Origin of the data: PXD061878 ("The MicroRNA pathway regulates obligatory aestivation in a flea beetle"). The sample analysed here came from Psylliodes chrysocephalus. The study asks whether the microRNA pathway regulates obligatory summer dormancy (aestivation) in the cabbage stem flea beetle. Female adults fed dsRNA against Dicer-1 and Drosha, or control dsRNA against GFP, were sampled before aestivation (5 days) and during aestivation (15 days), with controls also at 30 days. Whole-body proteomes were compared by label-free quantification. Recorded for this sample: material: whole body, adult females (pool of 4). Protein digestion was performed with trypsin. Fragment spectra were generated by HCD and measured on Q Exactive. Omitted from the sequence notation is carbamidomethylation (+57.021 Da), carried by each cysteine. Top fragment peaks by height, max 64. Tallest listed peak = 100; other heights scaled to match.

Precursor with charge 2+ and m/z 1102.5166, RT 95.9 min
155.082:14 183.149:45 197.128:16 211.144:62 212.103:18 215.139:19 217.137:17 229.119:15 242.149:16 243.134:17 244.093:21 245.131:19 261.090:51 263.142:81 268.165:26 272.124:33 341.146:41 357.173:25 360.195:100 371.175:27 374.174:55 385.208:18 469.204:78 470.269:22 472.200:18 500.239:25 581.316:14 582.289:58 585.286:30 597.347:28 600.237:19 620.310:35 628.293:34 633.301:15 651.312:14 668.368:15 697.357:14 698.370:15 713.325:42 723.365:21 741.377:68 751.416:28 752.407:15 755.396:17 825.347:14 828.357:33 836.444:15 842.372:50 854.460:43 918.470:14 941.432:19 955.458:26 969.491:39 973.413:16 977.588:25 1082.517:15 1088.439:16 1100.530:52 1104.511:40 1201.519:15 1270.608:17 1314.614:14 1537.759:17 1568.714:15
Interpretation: GVDLDQLLDMPNEQLMELM (99%)
Mods: none
Formula: C93H154N22O33S3
Monoisotopic mass: 2203.0211 Da
Bond coverage: 10 of 18
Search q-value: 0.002
Protein: 40S ribosomal protein S15 (PSYICH_LOCUS1967, A0A9P0G803)
Cleavage: one end was not made by the enzyme
Order not fixed by the main ion series: G1-D3, P11-Q14, L15-E17, L18-M19
Fragment assignments:
155.082 14 ?
183.149 45 ?
197.128 16 ?
211.144 62 ?
212.103 18 ?
215.139 19 ?
217.137 17 ?
229.119 15 ?
242.149 16 ?
243.134 17 ?
244.093 21 ?
245.131 19 y2-H2O
261.090 51 ?
263.142 81 y2
268.165 26 ?
272.124 33 b3
341.146 41 internal PNE
357.173 25 ?
360.195 100 ?
371.175 27 ?
374.174 55 y3-H2O
385.208 18 b4
469.204 78 internal PNEQ
470.269 22 ?
472.200 18 internal DLDQ
500.239 25 b5
581.316 14 ?
582.289 58 internal PNEQL
585.286 30 ?
597.347 28 ?
600.237 19 ?
620.310 35 ?
628.293 34 b6
633.301 15 ?
651.312 14 ?
668.368 15 ?
697.357 14 ?
698.370 15 ?
713.325 42 internal PNEQLM
723.365 21 b7-H2O
741.377 68 b7
751.416 28 ?
752.407 15 ?
755.396 17 ?
825.347 14 ?
828.357 33 ?
836.444 15 b8-H2O
842.372 50 ?
854.460 43 b8
918.470 14 ?
941.432 19 ?
955.458 26 ?
969.491 39 b9
973.413 16 ?
977.588 25 ?
1082.517 15 b10-H2O
1088.439 16 ?
1100.530 52 b10
1104.511 40 y9
1201.519 15 ?
1270.608 17 ?
1314.614 14 ?
1537.759 17 ?
1568.714 15 b14